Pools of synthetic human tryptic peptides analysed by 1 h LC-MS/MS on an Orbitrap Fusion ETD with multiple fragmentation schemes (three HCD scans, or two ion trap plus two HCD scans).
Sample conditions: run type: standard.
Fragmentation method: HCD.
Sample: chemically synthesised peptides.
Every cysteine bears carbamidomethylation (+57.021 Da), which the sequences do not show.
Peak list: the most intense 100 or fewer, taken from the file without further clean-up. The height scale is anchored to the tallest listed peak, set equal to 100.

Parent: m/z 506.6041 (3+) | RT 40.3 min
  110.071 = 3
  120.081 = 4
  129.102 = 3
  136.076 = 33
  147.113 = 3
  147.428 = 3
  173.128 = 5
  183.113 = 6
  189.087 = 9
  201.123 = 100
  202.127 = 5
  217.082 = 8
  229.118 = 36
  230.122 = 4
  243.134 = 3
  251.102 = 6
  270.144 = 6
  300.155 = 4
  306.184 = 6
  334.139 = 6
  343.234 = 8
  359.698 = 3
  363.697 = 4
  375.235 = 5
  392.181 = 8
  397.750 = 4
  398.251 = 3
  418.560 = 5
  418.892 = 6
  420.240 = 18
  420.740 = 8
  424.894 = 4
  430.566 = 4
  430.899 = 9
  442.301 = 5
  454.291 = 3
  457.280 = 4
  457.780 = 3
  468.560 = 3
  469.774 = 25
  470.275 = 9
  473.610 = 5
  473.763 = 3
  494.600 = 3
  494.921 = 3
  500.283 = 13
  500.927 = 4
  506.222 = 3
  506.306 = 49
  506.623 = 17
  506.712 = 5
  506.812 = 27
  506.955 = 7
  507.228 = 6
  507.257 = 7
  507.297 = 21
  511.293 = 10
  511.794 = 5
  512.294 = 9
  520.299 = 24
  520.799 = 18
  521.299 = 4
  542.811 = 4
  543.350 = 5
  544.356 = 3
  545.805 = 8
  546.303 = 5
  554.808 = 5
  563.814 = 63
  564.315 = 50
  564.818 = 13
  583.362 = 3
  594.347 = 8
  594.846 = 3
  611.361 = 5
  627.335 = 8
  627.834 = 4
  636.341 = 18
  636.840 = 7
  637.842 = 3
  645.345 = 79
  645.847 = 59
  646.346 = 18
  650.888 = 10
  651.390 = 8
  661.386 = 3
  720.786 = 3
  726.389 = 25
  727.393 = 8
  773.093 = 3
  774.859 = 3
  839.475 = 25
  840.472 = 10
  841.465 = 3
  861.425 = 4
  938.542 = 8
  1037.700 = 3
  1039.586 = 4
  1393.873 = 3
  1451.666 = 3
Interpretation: DLYSTVIDVHSLR (prob. 0.99)
Modifications: none
Molecular formula: C67H108N18O22
Monoisotopic mass: 1516.7886 Da
Precursor mass error: +1.3 ppm
Intensity explained: 66%
Order not shown by the fragments: D1-L2, V9-H10, S11-R13
Peak labels: 110.071 immonium H, 136.076 immonium Y, 189.087 internal ST, 201.123 a2, 202.127 a2 13C, 229.118 b2, 230.122 b2 13C, 251.102 internal YS, 306.184 y5 2+, 363.697 y6 2+, 375.235 y3, 392.181 b3, 420.240 y7 2+, 420.740 y7 2+ 13C, 430.566 y11 3+, 469.774 y8 2+, 470.275 y8 2+ 13C, 500.927 precursor-NH3 3+, 511.293 y9-H2O 2+, 511.794 y9-H2O 2+ 13C, 520.299 y9 2+, 520.799 y9 2+ 13C, 521.299 y9 2+ 13C2, 554.808 y10-H2O 2+, 563.814 y10 2+, 564.315 y10 2+ 13C, 564.818 y10 2+ 13C2, 611.361 y5, 636.341 y11-H2O 2+, 636.840 y11-H2O 2+ 13C, 645.345 y11 2+, 645.847 y11 2+ 13C, 646.346 y11 2+ 13C2, 726.389 y6, 727.393 y6 13C, 839.475 y7, 840.472 y7 13C, 938.542 y8, 1039.586 y9